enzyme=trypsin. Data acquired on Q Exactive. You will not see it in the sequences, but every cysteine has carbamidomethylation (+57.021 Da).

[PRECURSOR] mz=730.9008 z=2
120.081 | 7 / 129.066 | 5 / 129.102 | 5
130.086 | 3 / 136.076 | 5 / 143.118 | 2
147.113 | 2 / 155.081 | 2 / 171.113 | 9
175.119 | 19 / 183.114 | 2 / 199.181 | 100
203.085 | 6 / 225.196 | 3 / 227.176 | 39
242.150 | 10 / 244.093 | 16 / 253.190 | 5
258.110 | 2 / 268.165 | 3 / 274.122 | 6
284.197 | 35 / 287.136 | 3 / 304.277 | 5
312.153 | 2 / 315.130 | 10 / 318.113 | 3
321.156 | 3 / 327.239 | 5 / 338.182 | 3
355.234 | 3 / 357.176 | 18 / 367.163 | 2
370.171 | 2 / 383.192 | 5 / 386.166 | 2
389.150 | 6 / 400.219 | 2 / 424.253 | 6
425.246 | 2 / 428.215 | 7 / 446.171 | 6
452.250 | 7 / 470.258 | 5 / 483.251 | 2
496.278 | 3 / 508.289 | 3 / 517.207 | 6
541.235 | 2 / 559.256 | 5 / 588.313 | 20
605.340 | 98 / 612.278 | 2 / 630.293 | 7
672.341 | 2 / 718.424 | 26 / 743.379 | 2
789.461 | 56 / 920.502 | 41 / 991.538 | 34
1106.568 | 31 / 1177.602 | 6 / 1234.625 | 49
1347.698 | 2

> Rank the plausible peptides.
LLGADAMAIPGLYR
Probability correct: 99%

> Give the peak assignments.
175.119 is y1, 338.182 is y2, 508.289 is y4, 605.340 is y5, 718.424 is y6, 789.461 is y7, 920.502 is y8, 991.538 is y9, 496.278 is y9^2+, 1106.568 is y10, 1177.602 is y11, 1234.625 is y12, 1347.698 is y13, 227.176 is b2, 284.197 is b3, 355.234 is b4, 470.258 is b5, 672.341 is b7, 743.379 is b8, 321.156 is y2-NH3, 588.313 is y5-NH3, 452.250 is b5-H2O, 199.181 is a2, 327.239 is a4, 129.066 is int GA, 143.118 is int LG-CO, 155.081 is int PG, 171.113 is int LG, 203.085 is int AM, 242.150 is int LGA, 244.093 is int GAD, 258.110 is int ADA, 268.165 is int IPG, 274.122 is int AMA, 315.130 is int GADA, 318.113 is int DAM, 357.176 is int LGAD, 389.150 is int ADAM, 136.076 is imm Y

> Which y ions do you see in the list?
y1, y2, y4, y5, y6, y7, y8, y9, y10, y11, y12 and y13.

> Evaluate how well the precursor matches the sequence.
Against the calculated m/z of 730.9001, the error is +0.9 ppm.

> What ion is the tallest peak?
Peak at m/z 199.181, assigned a2: the first 2 residues (LL), charge 1+, minus CO.